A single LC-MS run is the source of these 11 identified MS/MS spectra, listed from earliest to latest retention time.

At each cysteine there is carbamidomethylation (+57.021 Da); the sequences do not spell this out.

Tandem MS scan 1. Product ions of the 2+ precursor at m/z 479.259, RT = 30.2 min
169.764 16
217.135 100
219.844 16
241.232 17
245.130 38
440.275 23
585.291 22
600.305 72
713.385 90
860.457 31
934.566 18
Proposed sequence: PFICHRK
Match probability: 0.85
Close rivals: none of these, probability 0.15
Formula: C43H68N14O9S
Calculated mass: 956.5014 Da
Backbone bonds with an ion: 4 of 6
Peak identities: [(217.135, "a2"), (713.385, "y5"), (600.305, "y4"), (245.130, "b2"), (860.457, "y6"), (440.275, "y3")]

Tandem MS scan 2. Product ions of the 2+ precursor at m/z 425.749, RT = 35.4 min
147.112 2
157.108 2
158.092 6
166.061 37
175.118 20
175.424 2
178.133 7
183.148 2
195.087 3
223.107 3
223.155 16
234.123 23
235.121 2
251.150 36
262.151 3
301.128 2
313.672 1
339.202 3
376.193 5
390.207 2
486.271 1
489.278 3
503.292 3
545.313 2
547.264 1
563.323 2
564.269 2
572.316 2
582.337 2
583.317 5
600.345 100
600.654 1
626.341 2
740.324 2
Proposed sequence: IHPLQSR
Match probability: 0.99
Formula: C37H63N13O10
Calculated mass: 849.4821 Da
Backbone bonds with an ion: 5 of 6
From protein: Phosphoinositide 3-kinase regulatory subunit 4 (PIK3R4, Q99570)
Peak identities: [(600.345, "y5"), (251.150, "b2"), (175.118, "y1"), (223.155, "a2"), (158.092, "y1-NH3"), (583.317, "y5-NH3"), (503.292, "y4"), (262.151, "y2"), (339.202, "int PLQ"), (390.207, "y3"), (572.316, "b5-NH3"), (582.337, "y5-H2O"), (157.108, "y1-H2O")]

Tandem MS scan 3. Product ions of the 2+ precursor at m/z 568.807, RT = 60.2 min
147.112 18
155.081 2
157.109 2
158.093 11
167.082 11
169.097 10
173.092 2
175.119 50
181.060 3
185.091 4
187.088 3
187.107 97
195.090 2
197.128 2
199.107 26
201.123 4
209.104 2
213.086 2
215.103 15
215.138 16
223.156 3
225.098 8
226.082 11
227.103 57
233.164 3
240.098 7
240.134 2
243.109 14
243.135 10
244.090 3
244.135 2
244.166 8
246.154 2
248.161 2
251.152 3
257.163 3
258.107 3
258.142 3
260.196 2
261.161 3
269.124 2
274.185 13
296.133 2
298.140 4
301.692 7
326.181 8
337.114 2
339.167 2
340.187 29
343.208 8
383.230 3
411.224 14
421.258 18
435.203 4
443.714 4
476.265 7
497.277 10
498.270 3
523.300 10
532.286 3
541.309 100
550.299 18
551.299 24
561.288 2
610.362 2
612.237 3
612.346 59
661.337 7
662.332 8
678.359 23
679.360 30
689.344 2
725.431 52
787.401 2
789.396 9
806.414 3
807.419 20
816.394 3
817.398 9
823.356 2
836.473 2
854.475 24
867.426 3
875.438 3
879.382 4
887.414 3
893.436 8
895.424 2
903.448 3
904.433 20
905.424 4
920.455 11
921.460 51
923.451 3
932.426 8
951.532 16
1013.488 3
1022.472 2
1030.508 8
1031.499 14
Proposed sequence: GGAPELAPTPAR
Match probability: 0.99
Formula: C49H81N15O16
Calculated mass: 1135.5986 Da
Backbone bonds with an ion: 8 of 11
From protein: Protein sprouty homolog 4 (SPRY4, Q9C004)
Peak identities: [(541.309, "y5"), (612.346, "y6"), (725.431, "y7"), (175.119, "y1"), (340.187, "int PEL"), (854.475, "y8"), (951.532, "y9"), (411.224, "int APEL"), (158.093, "a3"), (523.300, "y5-H2O"), (326.181, "y3-NH3"), (343.208, "y3"), (476.265, "y9²⁺"), (298.140, "int APE"), (383.230, "int LAPT"), (246.154, "y2"), (157.109, "y1-H2O")]

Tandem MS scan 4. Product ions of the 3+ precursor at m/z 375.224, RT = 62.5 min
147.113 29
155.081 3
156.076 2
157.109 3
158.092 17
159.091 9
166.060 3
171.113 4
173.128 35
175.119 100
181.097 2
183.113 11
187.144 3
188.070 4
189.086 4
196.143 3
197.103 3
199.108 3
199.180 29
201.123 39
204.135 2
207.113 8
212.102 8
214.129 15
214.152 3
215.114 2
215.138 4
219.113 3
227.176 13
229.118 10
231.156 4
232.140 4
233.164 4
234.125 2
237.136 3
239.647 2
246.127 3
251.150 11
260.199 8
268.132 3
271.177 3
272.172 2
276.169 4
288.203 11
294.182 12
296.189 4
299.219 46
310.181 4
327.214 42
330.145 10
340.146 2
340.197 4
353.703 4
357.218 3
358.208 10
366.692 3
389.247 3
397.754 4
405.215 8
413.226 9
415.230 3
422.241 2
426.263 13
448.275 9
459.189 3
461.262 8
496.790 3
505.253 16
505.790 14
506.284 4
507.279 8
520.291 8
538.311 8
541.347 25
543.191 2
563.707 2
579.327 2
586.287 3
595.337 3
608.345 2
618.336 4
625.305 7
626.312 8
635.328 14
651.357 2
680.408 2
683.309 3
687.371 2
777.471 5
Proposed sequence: IDTPRPLVGR
Match probability: 0.99
Formula: C49H86N16O14
Calculated mass: 1122.6509 Da
Backbone bonds with an ion: 6 of 9
From protein: Serine/threonine-protein kinase mTOR (MTOR, P42345)
Peak identities: [(175.119, "y1"), (201.123, "a2"), (541.347, "y5"), (158.092, "y1-NH3"), (214.129, "y2-H2O"), (505.790, "y9²⁺"), (229.118, "b2"), (448.275, "y8²⁺"), (777.471, "y7-NH3"), (232.140, "y2"), (397.754, "y7²⁺"), (271.177, "y5²⁺"), (496.790, "y9-H2O²⁺"), (157.109, "y1-H2O"), (215.114, "y2-NH3")]

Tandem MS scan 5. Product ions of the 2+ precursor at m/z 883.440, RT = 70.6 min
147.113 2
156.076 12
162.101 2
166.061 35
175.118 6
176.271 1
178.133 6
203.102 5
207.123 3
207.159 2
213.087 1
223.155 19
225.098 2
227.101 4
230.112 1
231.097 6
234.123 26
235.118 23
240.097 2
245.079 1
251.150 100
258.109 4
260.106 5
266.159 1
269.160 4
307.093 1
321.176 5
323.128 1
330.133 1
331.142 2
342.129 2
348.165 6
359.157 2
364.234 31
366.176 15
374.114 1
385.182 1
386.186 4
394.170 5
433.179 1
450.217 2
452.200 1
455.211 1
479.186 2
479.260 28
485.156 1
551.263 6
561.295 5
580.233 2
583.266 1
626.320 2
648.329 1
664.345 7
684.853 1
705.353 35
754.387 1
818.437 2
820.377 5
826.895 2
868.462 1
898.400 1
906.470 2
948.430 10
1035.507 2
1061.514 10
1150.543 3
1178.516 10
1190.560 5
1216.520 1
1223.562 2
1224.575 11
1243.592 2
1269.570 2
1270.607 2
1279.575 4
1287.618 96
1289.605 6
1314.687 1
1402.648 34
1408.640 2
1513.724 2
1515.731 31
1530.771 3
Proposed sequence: IHIDPEIQDGSPTTSR
Match probability: 0.99
Formula: C74H120N22O28
Calculated mass: 1764.8642 Da
Backbone bonds with an ion: 12 of 15
From protein: PDZ and LIM domain protein 4 (PDLIM4, P50479)
Peak identities: [(251.150, "b2"), (1287.618, "y12"), (705.353, "b6"), (1402.648, "y13"), (364.234, "b3"), (1515.731, "y14"), (479.260, "b4"), (223.155, "a2"), (366.176, "int HID"), (948.430, "y9"), (1061.514, "b9"), (551.263, "b10-NH3²⁺"), (175.118, "y1"), (820.377, "y8"), (1190.560, "y11"), (561.295, "y5"), (203.102, "int TT"), (227.101, "int PE"), (342.129, "int DPE"), (826.895, "y15²⁺"), (818.437, "b7"), (648.329, "y6"), (455.211, "int IDPE"), (213.087, "int DP"), (583.266, "int PEIQD")]

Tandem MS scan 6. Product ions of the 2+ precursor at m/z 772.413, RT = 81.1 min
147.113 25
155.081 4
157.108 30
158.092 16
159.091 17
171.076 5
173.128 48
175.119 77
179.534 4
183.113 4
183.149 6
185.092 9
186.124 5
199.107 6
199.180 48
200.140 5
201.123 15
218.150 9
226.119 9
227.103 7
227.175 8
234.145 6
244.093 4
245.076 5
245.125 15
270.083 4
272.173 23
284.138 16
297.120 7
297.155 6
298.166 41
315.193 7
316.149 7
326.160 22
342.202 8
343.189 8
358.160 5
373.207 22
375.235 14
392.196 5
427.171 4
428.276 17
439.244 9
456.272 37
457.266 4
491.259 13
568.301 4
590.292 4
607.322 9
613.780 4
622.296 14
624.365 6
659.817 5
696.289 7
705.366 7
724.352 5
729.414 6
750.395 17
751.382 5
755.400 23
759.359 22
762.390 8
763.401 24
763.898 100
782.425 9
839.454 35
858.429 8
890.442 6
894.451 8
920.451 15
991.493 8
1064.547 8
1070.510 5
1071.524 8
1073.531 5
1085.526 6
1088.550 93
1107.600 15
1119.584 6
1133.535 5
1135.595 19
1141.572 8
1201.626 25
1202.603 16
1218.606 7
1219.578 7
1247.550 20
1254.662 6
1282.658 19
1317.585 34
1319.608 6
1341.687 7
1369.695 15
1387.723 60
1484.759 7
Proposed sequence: RWLPAGTGPQAFSR
Match probability: 0.99
Formula: C70H106N22O18
Calculated mass: 1542.8055 Da
Backbone bonds with an ion: 11 of 13
From protein: Vasodilator-stimulated phosphoprotein (VASP, P50552)
Peak identities: [(763.898, "parent-NH3²⁺"), (1088.550, "y11"), (175.119, "y1"), (1387.723, "y13"), (456.272, "b3"), (839.454, "b8"), (157.108, "y1-H2O"), (1201.626, "y12"), (763.401, "parent-H2O²⁺"), (326.160, "b2-NH3"), (1282.658, "b12"), (1135.595, "b11"), (428.276, "a3"), (159.091, "W immonium"), (158.092, "y1-NH3"), (920.451, "y9"), (245.125, "y2-NH3"), (1369.695, "b13"), (1107.600, "a11"), (226.119, "int PQ"), (439.244, "b3-NH3"), (782.425, "b7"), (991.493, "y10"), (762.390, "y7"), (1071.524, "y11-NH3"), (343.189, "b2"), (1064.547, "b10"), (315.193, "a2"), (705.366, "y6"), (624.365, "b5"), (297.155, "int PQA"), (392.196, "y3-NH3"), (155.081, "int GP"), (568.301, "b11²⁺")]

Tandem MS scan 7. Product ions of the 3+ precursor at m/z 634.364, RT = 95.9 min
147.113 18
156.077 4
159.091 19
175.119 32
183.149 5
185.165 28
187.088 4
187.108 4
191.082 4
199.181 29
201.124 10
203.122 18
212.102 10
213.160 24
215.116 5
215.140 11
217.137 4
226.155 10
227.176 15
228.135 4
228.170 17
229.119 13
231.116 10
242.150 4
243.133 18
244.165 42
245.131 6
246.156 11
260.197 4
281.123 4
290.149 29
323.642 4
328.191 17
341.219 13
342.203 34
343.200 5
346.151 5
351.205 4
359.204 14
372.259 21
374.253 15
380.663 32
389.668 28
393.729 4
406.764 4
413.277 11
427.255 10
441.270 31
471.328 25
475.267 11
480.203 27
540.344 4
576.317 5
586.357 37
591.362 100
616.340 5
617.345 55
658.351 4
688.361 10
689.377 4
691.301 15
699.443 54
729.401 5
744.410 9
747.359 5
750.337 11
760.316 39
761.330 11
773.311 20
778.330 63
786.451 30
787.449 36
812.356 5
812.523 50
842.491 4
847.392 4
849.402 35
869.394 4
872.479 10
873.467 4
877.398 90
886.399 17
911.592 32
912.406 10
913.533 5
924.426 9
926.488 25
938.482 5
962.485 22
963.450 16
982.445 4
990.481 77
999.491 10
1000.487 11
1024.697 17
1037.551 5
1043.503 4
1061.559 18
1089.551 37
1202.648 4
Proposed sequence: RYCPNSVLVIIDVKPK
Match probability: 0.99
Formula: C86H145N23O23S
Calculated mass: 1900.0604 Da
Backbone bonds with an ion: 12 of 15
From protein: 26S proteasome non-ATPase regulatory subunit 7 (PSMD7, P51665)
Peak identities: [(877.398, "b7"), (990.481, "b8"), (778.330, "b6"), (699.443, "y6"), (812.523, "y7"), (244.165, "y2"), (760.316, "b6-H2O"), (1089.551, "b9"), (586.357, "y5"), (849.402, "a7"), (342.203, "int IID"), (911.592, "y8"), (380.663, "b6-H2O²⁺"), (441.270, "int VIID"), (199.181, "int II-CO"), (389.668, "b6²⁺"), (185.165, "int VL-CO"), (480.203, "b3"), (471.328, "y4"), (213.160, "int VL"), (962.485, "a8"), (372.259, "y3"), (1061.559, "a9"), (147.113, "y1"), (228.170, "int VK"), (691.301, "b5"), (227.176, "int II"), (341.219, "y6-H2O²⁺"), (229.119, "int ID"), (750.337, "a6"), (226.155, "y2-H2O"), (201.124, "int ID-CO"), (212.102, "int PN"), (343.200, "int DVK"), (346.151, "b5²⁺"), (406.764, "y7²⁺"), (187.108, "int SV")]

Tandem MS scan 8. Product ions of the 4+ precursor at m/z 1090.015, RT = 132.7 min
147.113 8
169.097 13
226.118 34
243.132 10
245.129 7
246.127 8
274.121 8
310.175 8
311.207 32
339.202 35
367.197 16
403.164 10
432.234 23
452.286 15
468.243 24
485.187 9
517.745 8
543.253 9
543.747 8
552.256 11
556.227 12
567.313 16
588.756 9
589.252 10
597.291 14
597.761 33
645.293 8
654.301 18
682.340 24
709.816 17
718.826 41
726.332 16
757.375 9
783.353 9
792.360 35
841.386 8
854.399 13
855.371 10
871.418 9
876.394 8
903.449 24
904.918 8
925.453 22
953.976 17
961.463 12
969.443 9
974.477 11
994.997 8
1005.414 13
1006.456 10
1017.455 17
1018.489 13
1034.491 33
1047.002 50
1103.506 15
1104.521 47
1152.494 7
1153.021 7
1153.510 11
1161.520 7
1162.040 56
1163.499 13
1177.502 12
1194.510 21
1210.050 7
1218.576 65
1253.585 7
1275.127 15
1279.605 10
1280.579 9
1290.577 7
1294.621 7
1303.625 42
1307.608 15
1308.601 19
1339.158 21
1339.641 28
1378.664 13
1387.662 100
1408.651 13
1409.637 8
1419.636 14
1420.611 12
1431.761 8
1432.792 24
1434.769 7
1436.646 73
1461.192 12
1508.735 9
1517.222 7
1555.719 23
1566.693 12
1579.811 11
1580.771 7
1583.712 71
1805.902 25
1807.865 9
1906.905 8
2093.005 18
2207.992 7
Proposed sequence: QFRPPMGGYCIEFPAGLIDDGETPEAAALRELEEETGYK
Match probability: 0.99
Formula: C192H290N48O64S2
Calculated mass: 4356.0355 Da
Backbone bonds with an ion: 28 of 38
From protein: ADP-sugar pyrophosphatase (NUDT5, Q9UKK9)
Peak identities: [(1387.662, "y26²⁺"), (1436.646, "b12"), (1583.712, "b13"), (1218.576, "y22²⁺"), (1162.040, "y21²⁺"), (1047.002, "y19²⁺"), (1104.521, "y20²⁺"), (1303.625, "y24²⁺"), (718.826, "b12²⁺"), (339.202, "int PAGL"), (792.360, "b13²⁺"), (226.118, "int PAG"), (1034.491, "b9"), (597.761, "b10²⁺"), (1805.902, "y16"), (903.449, "y16²⁺"), (468.243, "y4"), (1555.719, "a13"), (432.234, "b3"), (925.453, "y26³⁺"), (1194.510, "b10"), (1339.158, "y25²⁺"), (1308.601, "b11 iso1"), (2093.005, "y19"), (654.301, "b11²⁺"), (953.976, "y17²⁺"), (709.816, "b12-H2O²⁺"), (1017.455, "b9-NH3"), (726.332, "y6"), (567.313, "int PAGLID"), (367.197, "y3"), (1275.127, "y23²⁺"), (1307.608, "b11"), (452.286, "int PAGLI"), (1419.636, "b12-NH3"), (597.291, "y5"), (1018.489, "y18²⁺"), (169.097, "int PA"), (1408.651, "a12"), (854.399, "b8-NH3"), (1378.664, "y26-H2O²⁺"), (1177.502, "b10-NH3"), (961.463, "b17²⁺"), (1461.192, "y27²⁺"), (1566.693, "b13-NH3"), (1153.510, "y21-NH3²⁺"), (974.477, "y27³⁺"), (1579.811, "y14"), (403.164, "int CIE"), (855.371, "y7"), (243.132, "int IE"), (1279.605, "a11"), (589.252, "b10-NH3²⁺"), (783.353, "b13-H2O²⁺"), (871.418, "b8"), (757.375, "b6"), (588.756, "b10-H2O²⁺"), (1807.865, "b33-NH3²⁺"), (1508.735, "y13"), (274.121, "int CI"), (645.293, "b11-H2O²⁺"), (310.175, "y2"), (246.127, "int CI-CO"), (1906.905, "y17"), (147.113, "y1"), (904.918, "b16²⁺"), (876.394, "b15²⁺"), (517.745, "b9²⁺"), (1253.585, "y10"), (2207.992, "y20"), (1161.520, "b21²⁺"), (1294.621, "y24-H2O²⁺"), (245.129, "int FP"), (1210.050, "y22-NH3²⁺"), (1290.577, "b11-NH3"), (1517.222, "y28-NH3²⁺"), (1153.021, "b21-NH3²⁺")]

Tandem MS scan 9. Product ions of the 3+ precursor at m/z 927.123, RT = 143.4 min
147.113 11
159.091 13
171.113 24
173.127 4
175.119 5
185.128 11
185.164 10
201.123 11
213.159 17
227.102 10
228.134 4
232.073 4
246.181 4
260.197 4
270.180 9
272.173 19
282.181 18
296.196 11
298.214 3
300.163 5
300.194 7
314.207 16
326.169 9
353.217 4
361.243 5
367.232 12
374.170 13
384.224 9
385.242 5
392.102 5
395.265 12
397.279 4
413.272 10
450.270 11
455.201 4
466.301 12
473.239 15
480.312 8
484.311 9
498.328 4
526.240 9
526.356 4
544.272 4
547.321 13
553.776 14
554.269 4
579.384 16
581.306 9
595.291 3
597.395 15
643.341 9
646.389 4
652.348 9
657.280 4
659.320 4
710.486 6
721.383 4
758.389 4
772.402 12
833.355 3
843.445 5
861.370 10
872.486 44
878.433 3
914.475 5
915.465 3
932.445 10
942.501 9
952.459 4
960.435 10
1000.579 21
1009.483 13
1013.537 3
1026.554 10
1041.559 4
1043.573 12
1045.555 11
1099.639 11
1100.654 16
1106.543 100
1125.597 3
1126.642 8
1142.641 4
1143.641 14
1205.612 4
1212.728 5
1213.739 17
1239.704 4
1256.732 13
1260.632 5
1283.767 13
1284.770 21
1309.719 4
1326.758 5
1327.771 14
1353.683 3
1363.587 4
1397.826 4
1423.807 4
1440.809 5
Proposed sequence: VAVPEFVWLAACCAVPGGGWAMGFVK
Match probability: 0.99
Formula: C130H191N31O31S3
Calculated mass: 2778.3484 Da
Backbone bonds with an ion: 14 of 25
From protein: Endonuclease domain-containing 1 protein (ENDOD1, O94919)
Peak identities: [(1106.543, "y11"), (171.113, "b2"), (473.239, "int VPEF"), (553.776, "y11²⁺"), (159.091, "W immonium"), (374.170, "int PEF"), (1009.483, "y10"), (772.402, "int PEFVWL"), (367.232, "b4"), (147.113, "y1"), (450.270, "y4"), (861.370, "y17-NH3²⁺"), (643.341, "b6"), (270.180, "b3"), (652.348, "y6"), (326.169, "int VPE"), (581.306, "y5"), (526.240, "int PGGGWA"), (392.102, "int ACC"), (952.459, "y9"), (659.320, "int PEFVW"), (246.181, "y2"), (455.201, "int PGGGW"), (1205.612, "y12"), (1041.559, "b9"), (878.433, "y8-NH3")]

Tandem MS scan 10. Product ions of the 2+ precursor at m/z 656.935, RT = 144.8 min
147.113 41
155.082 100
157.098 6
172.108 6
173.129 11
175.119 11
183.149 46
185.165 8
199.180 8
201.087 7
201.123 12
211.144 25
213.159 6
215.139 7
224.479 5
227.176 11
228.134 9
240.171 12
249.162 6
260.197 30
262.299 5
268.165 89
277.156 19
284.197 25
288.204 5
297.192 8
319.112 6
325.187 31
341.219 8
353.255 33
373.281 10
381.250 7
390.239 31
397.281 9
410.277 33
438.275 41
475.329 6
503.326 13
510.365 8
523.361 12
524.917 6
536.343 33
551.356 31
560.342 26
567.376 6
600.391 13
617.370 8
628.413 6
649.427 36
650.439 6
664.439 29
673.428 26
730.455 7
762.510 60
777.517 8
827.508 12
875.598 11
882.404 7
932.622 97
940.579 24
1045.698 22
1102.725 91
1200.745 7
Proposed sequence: LPGLGIIIYLLK
Match probability: 0.99
Formula: C66H113N13O14
Calculated mass: 1311.8530 Da
Backbone bonds with an ion: 11 of 11
From protein: Nuclear pore complex protein Nup205 (NUP205, Q92621)
Peak identities: [(155.082, "int PG"), (932.622, "y8"), (1102.725, "y10"), (268.165, "b3"), (762.510, "y6"), (183.149, "a2"), (438.275, "b5"), (147.113, "y1"), (649.427, "y5"), (410.277, "a5"), (353.255, "a4"), (536.343, "y4"), (390.239, "int IIY"), (325.187, "int PGLG"), (551.356, "b6"), (260.197, "y2"), (664.439, "b7"), (284.197, "int LGI"), (211.144, "b2"), (940.579, "b9"), (1045.698, "y9"), (277.156, "int IY"), (600.391, "y11²⁺"), (503.326, "int IIIY"), (240.171, "a3"), (523.361, "y9²⁺"), (875.598, "y7"), (227.176, "int II"), (373.281, "y3"), (397.281, "int LGII"), (228.134, "int GLG"), (777.517, "b8"), (199.180, "int II-CO"), (341.219, "int GLGI"), (381.250, "b4")]

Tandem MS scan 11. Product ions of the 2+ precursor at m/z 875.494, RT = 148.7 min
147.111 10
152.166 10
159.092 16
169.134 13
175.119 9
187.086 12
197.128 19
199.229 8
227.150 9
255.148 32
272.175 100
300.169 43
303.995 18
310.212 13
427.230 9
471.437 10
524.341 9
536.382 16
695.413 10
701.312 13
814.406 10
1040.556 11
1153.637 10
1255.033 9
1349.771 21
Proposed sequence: WITPVLLLIDFYEK
Match probability: 0.99
Formula: C88H132N16O21
Calculated mass: 1748.9753 Da
Backbone bonds with an ion: 7 of 13
From protein: E3 ubiquitin-protein ligase HUWE1 (HUWE1, Q7Z6Z7)
Peak identities: [(272.175, "a2"), (300.169, "b2"), (1349.771, "y11"), (197.128, "int PV"), (536.382, "int PVLLL"), (159.092, "W immonium"), (169.134, "int PV-CO"), (310.212, "int PVL"), (701.312, "y5"), (1040.556, "y8"), (1153.637, "y9"), (814.406, "y6"), (147.111, "y1")]

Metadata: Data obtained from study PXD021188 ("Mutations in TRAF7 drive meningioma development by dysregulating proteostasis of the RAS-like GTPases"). Sampled organism(s): Homo sapiens. The study asks how loss of the E3 ubiquitin ligase TRAF7, mutated in meningioma, rewires the proteome of primary meningeal cells. These shotgun proteome runs likely compare TRAF7 knockdown (shTRAF7) with GFP control knockdown (shGFP), in triplicate. The protein sample was treated with trypsin for digestion. Measured on Q Exactive HF.